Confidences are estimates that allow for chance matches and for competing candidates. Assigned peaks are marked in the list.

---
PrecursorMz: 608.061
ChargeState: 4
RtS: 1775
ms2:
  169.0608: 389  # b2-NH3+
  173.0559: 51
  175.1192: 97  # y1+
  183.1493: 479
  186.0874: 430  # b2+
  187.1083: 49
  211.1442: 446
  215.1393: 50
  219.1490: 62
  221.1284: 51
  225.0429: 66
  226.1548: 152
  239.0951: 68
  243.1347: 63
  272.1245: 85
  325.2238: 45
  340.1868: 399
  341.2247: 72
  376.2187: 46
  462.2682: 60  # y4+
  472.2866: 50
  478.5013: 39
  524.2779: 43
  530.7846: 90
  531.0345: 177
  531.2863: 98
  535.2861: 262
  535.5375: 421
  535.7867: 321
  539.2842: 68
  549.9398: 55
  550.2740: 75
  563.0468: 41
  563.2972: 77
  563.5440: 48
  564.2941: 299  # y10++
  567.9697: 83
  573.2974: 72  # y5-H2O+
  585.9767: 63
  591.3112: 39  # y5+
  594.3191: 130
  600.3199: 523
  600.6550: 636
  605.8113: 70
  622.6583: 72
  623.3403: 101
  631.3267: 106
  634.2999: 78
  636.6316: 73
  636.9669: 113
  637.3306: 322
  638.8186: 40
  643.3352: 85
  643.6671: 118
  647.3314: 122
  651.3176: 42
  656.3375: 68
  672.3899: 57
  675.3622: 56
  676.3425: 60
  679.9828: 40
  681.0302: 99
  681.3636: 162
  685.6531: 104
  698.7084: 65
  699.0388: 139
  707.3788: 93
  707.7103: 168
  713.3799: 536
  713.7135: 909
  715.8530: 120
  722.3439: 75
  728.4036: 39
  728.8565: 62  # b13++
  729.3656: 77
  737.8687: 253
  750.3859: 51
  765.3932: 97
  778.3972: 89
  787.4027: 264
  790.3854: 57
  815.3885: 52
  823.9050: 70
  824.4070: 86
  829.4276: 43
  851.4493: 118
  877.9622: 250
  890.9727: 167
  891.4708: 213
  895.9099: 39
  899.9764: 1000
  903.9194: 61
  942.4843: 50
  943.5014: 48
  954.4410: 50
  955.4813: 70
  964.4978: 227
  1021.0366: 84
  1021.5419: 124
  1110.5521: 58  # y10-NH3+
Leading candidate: GQPLEPK(cm)VYTMGPPREELSSR, less likely, 35% or none of these, more likely than not, 65%
Observed mass: 2428.215 Da

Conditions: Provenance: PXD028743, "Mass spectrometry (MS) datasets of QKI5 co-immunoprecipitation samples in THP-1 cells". The sample originates from Homo sapiens. Proteolysis: trypsin. Instrument: Q Exactive; fragmentation: HCD.